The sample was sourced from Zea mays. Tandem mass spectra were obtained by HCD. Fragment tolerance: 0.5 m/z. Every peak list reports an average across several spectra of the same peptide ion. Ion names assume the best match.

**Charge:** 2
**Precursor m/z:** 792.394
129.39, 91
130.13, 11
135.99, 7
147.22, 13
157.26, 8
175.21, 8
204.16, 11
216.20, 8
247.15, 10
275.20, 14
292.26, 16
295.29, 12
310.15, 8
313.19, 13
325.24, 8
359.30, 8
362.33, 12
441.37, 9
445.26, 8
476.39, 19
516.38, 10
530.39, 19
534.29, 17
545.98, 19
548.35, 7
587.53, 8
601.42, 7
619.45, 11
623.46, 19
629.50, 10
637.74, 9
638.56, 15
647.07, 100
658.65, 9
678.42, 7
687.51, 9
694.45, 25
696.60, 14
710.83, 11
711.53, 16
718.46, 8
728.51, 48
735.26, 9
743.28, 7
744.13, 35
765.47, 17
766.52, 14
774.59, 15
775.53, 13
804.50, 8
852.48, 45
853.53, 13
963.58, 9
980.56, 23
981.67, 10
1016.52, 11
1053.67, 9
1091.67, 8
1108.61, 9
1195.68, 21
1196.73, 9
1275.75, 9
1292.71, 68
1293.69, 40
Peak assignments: 147.22 [y1]; 362.33 [y4]; 623.46 [y6]; 694.45 [y7]; 765.47 [y8]; 852.48 [y9]; 980.56 [y10]; 1195.68 [y12]; 1292.71 [y13]; 647.07 [y13++]; 292.26 [b2]; 130.13 [y1-NH3]; 963.58 [y10-NH3]; 587.53 [b5-NH3]; 275.20 [b2-NH3 or y3]; 476.39 [y5 or b4]; 545.98 [y11-H2O++ or b10-H2O++]; 1108.61 [y11 or b10]; 853.53 [y9 13C]; 981.67 [y10 13C]; 1196.73 [y12 13C]; 1293.69 [y13 13C]
ID: YKPSQQSAAFNSGAK (confidence 99%)
Modified residues: none; Elemental formula: C69H106N20O23; Monoisotopic mass: 1582.7740 Da; Matched intensity: 48%; Cleavages seen: 9 of 14; Residues whose order the peaks leave open: Y1-K2, S4-Q5, F10-N11, S12-A14